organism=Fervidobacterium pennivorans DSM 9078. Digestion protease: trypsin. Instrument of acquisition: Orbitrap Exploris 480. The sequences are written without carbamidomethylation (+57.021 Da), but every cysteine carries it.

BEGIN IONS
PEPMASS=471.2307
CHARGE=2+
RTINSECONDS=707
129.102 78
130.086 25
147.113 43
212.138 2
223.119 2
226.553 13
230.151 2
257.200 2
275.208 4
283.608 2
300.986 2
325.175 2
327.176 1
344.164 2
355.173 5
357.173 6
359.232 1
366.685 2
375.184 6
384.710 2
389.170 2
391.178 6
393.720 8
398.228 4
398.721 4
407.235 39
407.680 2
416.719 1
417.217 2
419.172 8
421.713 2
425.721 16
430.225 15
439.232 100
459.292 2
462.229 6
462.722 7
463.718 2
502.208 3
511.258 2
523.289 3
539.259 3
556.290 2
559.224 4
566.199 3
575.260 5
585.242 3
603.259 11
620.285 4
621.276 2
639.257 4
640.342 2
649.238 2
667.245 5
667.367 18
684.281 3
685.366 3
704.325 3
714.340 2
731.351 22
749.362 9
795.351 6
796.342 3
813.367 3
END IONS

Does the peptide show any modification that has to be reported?
Yes, this peptide has oxidation on M1 and oxidation on M4.

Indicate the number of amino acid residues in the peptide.
7 residues long.

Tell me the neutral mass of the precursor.
940.447 Da, obtained as 2 × (m/z − 1.00728).

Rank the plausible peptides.
M(ox)RDM(ox)TKK
Estimated confidence: 0.90

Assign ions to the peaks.
439.232 -> parent-CH4SO++, 129.102 -> y_1-H2O, 147.113 -> y_1, 130.086 -> y_1-NH3, 731.351 -> b_6-CH4SO, 603.259 -> b_5-CH4SO, 419.172 -> b_3, 462.722 -> parent-NH3++, 795.351 -> b_6, 391.178 -> a_3, 462.229 -> parent-H2O++, 667.245 -> b_5, 355.173 -> b_3-CH4SO, 639.257 -> a_5, 275.208 -> y_2, 502.208 -> b_4-CH4SO, 566.199 -> b_4, 523.289 -> y_4, 649.238 -> b_5-H2O, 459.292 -> y_4-CH4SO, 257.200 -> y_2-H2O, 389.170 -> b_6-H2O++, 283.608 -> b_4++, 359.232 -> y_3-NH3

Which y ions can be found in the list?
y1, y2 and y4.

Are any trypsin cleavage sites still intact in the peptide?
The sequence shows 2: after R2 and K6.

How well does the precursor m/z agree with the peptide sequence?
Theoretical m/z = 471.2308, thus error = -0.2 ppm.